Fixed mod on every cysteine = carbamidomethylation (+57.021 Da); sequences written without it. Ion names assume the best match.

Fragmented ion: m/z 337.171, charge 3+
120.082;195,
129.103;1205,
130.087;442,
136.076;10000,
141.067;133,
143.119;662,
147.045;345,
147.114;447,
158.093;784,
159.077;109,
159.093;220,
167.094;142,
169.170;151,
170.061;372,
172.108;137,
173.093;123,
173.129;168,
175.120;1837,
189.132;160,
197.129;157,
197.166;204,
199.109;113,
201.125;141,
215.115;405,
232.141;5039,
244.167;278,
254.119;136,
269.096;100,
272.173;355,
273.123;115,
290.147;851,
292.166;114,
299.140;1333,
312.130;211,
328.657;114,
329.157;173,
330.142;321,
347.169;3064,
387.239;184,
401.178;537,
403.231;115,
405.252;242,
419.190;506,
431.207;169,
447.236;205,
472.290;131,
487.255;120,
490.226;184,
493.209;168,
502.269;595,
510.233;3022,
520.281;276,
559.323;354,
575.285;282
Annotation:
175.120: y1
290.147: y2
419.190: y3
490.226: y4
292.166: b2
405.252: b3
520.281: b4
158.093: y1-NH3
273.123: y2-NH3
401.178: y3-H2O
387.239: b3-H2O
502.269: b4-H2O
136.076: imm. Y
Candidate sequences: {"KYIDAEDR": "99%"}
Elemental formula: C43H68N12O16
Calculated monoisotopic mass: 1008.4876 Da
Bond coverage: 6 of 7
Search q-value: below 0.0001
Protein match: NAD(P)-binding Rossmann-fold superfamily protein (CRL1, O22809)
Residues: 278-285
Measured neutral mass: 1008.491 Da
Residues whose order the peaks leave open: K1-Y2

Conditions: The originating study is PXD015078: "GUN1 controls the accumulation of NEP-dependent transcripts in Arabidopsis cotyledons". The sample was sourced from Arabidopsis thaliana. Sample conditions: strain: Col-0; genotype: wild type; material: seedlings (cotyledons); treatment: none (no lincomycin); time: 6 days after sowing; extract: soluble protein fraction. enzyme=trypsin. Tandem mass spectra were obtained on Q Exactive.